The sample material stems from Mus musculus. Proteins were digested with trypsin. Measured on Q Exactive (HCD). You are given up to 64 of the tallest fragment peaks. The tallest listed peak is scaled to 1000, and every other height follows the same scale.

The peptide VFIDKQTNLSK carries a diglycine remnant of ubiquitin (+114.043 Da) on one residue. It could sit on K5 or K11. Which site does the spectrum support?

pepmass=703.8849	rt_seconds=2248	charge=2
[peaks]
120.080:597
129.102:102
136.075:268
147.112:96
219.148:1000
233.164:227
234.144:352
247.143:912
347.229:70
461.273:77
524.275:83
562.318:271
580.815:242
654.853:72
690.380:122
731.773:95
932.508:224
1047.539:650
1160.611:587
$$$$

Fits K5, not K11: y2 at 234.144, y5 at 562.318 and y6 at 690.380. The modification is placed on K5, which gives VFIDK(+114.04)QTNLSK.

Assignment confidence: 0.99
Peak assignments:
| m/z | ion |
|---|---|
| 147.112 | y1 |
| 234.144 | y2 |
| 347.229 | y3 |
| 461.273 | y4 |
| 562.318 | y5 |
| 690.380 | y6 |
| 932.508 | y7 |
| 1047.539 | y8 |
| 524.275 | y8(2+) |
| 580.815 | y9(2+) |
| 247.143 | b2 |
| 129.102 | y1-H2O |
| 219.148 | a2 |
| 120.080 | F immonium |